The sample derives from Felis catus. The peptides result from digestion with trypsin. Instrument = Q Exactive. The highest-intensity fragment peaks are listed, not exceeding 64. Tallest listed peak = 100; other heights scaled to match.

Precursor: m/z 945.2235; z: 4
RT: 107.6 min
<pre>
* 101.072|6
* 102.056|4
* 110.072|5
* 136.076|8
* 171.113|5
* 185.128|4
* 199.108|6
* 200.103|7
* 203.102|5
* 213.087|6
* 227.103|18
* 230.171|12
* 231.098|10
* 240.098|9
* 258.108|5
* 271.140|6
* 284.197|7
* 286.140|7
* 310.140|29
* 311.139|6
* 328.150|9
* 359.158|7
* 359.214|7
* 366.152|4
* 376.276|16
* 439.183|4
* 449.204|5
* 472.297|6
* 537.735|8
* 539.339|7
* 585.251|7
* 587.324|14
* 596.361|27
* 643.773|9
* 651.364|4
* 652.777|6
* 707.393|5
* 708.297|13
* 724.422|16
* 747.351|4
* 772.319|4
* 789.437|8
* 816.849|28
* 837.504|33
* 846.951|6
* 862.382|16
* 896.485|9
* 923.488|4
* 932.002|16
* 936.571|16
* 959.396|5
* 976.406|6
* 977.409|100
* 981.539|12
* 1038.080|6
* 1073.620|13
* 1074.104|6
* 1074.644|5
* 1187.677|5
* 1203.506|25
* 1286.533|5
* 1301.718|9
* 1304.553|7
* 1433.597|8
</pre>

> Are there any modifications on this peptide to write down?
Yes; a TMT 6/10/11-plex tag on the N-terminus, carbamidomethylation on C4 and a TMT 6/10/11-plex tag on K29.

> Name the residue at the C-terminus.
Lysine, written K.

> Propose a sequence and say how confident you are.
{"[TMT6plex]-ELDC[Carbamidomethyl]DDPETEQAALVAVDYINNHVLQGYK[TMT6plex]": 0.99}

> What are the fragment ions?
101.072 immonium Q, 102.056 immonium E, 110.072 immonium H, 136.076 immonium Y, 171.113 int(VA), 185.128 int(AL), 199.108 int(PE-CO), 200.103 int(QA), 203.102 int(ET-CO), 213.087 int(DP), 227.103 int(PE), 230.171 tag ion, 231.098 int(ET), 240.098 int(EQ-H2O), 258.108 int(EQ), 271.140 int(QAA), 284.197 int(ALV), 286.140 int(AVD), 310.140 int(PET-H2O), 328.150 int(PET), 359.158 int(TEQ), 359.214 b1, 366.152 int(NNH), 376.276 y1, 449.204 int(AVDY), 472.297 b2, 539.339 y2, 585.251 int(PETEQ), 587.324 b3, 596.361 y3, 651.364 y9++, 707.393 y4-NH3, 724.422 y4, 747.351 b4, 789.437 y11++, 837.504 y5, 846.951 y12++, 862.382 b5, 896.485 y13++, 923.488 y14-NH3++, 932.002 y14++, 936.571 y6, 959.396 b6-H2O, 977.409 b6, 981.539 y15++, 1038.080 y16++, 1187.677 y8, 1203.506 b8, 1286.533 b9-H2O, 1301.718 y9, 1304.553 b9, 1433.597 b10

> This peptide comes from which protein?
Alpha-2-HS-glycoprotein (AHSG, A0ABI7YYG7), residues 29 to 57.

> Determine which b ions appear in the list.
b1, b2, b3, b4, b5, b6, b8, b9 and b10.

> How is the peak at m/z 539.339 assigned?
Peak at m/z 539.339, assigned y2: the last 2 residues (YK), charge 1+.